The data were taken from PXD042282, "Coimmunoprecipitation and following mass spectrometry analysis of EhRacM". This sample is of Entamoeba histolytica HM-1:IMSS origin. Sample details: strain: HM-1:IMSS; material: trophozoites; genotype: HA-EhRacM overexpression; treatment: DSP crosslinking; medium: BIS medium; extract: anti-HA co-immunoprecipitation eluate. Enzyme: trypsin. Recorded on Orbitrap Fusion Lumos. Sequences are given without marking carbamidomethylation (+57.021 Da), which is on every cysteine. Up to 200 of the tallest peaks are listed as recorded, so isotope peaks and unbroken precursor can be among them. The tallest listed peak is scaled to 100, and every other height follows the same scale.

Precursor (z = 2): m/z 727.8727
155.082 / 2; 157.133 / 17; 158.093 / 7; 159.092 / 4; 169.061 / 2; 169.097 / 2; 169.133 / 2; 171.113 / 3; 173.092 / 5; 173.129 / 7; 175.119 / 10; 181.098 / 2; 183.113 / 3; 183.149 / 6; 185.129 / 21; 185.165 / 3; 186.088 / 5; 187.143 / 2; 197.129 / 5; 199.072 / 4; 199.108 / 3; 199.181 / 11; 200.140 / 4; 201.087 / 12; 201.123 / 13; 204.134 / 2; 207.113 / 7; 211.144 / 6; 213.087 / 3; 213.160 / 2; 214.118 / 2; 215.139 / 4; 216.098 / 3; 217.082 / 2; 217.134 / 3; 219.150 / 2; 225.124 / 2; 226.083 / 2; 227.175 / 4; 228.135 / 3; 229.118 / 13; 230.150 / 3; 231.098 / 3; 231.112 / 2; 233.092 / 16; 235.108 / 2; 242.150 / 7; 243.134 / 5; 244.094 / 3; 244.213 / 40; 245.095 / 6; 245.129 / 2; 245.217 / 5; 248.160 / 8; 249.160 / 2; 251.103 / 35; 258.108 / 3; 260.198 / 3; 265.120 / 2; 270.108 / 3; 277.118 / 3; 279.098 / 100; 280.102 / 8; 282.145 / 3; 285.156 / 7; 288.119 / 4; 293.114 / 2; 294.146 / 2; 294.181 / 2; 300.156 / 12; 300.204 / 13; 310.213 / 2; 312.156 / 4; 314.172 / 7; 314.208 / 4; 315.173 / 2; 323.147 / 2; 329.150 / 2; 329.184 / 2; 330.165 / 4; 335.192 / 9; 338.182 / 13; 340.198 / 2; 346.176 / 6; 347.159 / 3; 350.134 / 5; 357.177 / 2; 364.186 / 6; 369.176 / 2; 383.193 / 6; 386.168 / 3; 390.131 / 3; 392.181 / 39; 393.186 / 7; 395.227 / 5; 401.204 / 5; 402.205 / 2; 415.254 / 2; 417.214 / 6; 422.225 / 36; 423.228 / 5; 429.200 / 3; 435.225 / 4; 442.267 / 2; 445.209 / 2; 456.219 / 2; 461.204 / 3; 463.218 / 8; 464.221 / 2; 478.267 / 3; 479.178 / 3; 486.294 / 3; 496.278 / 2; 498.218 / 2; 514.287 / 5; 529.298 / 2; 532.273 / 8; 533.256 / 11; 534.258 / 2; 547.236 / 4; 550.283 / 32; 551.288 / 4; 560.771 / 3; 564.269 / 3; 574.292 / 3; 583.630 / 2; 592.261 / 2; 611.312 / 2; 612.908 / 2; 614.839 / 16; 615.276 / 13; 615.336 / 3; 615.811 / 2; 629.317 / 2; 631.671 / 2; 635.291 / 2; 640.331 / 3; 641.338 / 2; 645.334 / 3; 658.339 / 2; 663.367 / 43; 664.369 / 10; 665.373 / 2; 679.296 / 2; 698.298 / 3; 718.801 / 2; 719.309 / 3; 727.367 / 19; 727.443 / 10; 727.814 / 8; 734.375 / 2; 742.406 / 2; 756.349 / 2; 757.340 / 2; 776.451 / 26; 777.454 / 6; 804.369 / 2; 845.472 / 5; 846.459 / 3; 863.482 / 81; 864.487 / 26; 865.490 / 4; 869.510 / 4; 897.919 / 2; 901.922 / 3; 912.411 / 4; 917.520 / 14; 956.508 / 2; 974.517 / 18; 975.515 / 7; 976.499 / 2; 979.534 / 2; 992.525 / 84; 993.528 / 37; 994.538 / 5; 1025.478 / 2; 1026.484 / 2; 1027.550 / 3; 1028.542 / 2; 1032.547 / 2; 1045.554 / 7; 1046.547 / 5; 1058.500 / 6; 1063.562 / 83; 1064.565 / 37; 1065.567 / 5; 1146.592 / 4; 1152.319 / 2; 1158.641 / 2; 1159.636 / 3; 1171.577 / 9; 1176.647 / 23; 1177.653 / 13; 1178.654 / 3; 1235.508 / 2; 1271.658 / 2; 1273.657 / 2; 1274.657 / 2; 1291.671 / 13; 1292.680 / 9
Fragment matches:
ion	m/z
y(2)	248.160
y(3)	335.192
y(4)	422.225
y(5)	550.283
y(6)	663.367
y(7)	776.451
y(8)	863.482
y(9)	992.525
y(10)	1063.562
y(11)	1176.647
y(12)	1291.671
b(2)	279.098
b(3)	392.181
b(4)	463.218
b(5)	592.261
b(6)	679.296
y(2)-H2O	230.150
y(5)-H2O	532.273
y(5)-NH3	533.256
y(8)-H2O	845.472
y(8)-NH3	846.459
y(9)-H2O	974.517
y(10)-H2O	1045.554
y(11)-H2O	1158.641
y(12)-H2O	1273.657
b(4)-H2O	445.209
a(2)	251.103
a(3)	364.186
a(4)	435.225
a(5)	564.269
internal LA-CO	157.133
internal AE-CO	173.092
internal SL-CO	173.129
internal SL-H2O	183.113
internal LA	185.129
internal ES-H2O	199.072
internal LL-CO	199.181
internal AE	201.087
internal SL	201.123
internal QS	216.098
internal ES	217.082
internal LL	227.175
internal DL	229.118
internal LQ	242.150
internal AES-H2O	270.108
internal AES	288.119
internal DLA	300.156
internal ESL-H2O	312.156
internal LAE	314.172
internal SLL	314.208
internal LQS	329.184
internal ESL	330.165
internal LAES	401.204
internal DLAE	429.200
internal SLLQ	442.267
b(2) iso1	280.102
internal LAE iso1	315.173
b(3) iso1	393.186
internal LAES iso1	402.205
y(4) iso1	423.228
b(4) iso1	464.221
y(5)-NH3 iso1	534.258
y(5) iso1	551.288
y(6) iso1	664.369
y(6) iso2	665.373
y(7) iso1	777.454
y(8) iso1	864.487
y(8) iso2	865.490
y(9)-H2O iso1	975.515
y(9) iso1	993.528
y(9) iso2	994.538
y(10) iso1	1064.565
y(10) iso2	1065.567
y(11)-H2O iso1	1159.636
y(11) iso1	1177.653
y(11) iso2	1178.654
y(12)-H2O iso1	1274.657
y(12) iso1	1292.680
Matches: {"YDLAESLLQSSTK": 0.99}
Mods: none; Formula: C63H103N15O24; Theoretical neutral mass: 1453.7300 Da; Precursor error: +0.6 ppm; Intensity explained: 67%; Protein's organism: Entamoeba histolytica; Residues the ladder does not order: T12-K13